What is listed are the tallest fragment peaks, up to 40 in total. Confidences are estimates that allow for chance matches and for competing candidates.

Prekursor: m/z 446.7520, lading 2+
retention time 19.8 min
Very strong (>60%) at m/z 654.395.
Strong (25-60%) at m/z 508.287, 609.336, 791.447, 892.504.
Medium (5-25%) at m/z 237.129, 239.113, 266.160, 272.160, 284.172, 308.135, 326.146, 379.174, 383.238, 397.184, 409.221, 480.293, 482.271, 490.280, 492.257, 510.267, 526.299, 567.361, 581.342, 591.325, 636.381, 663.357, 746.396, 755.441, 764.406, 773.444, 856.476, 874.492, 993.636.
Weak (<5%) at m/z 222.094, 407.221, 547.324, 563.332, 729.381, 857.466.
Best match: THSALVHK
Posterior probability: 99%
Alternative assignments: none
Theoretical neutral mass: 891.4926 Da
Precursor error: -3.6 ppm
Cleavages seen: 7 of 7
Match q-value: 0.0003
Protein: Large ribosomal subunit protein bL35 (rpmI, A5FP03)
Location: 45-52
Protein's organism: Flavobacterium johnsoniae
Observed mass: 891.489 Da
Termini: one end was not made by the enzyme
Order taken from the database: none
Labelled peaks: {"b2": 239.113, "y2-H2O": 266.160, "SAL internal": 272.160, "y2": 284.172, "b3-H2O": 308.135, "b3": 326.146, "b4-H2O": 379.174, "y3": 383.238, "b4": 397.184, "HSAL internal": 409.221, "a5": 482.271, "b5-H2O": 492.257, "b5": 510.267, "y5": 567.361, "a6": 581.342, "b6-H2O": 591.325, "b6": 609.336, "y6-H2O": 636.381, "y6": 654.395, "b7": 746.396, "y7-H2O": 773.444, "y7": 791.447, "precursor": 892.504}

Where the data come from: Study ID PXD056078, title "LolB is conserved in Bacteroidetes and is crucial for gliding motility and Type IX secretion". Sample source (organism): Flavobacterium johnsoniae. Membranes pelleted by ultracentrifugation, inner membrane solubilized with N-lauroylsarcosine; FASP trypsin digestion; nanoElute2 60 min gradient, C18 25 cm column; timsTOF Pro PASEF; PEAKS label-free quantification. Enzyme: trypsin. Instrument used: timsTOF Pro.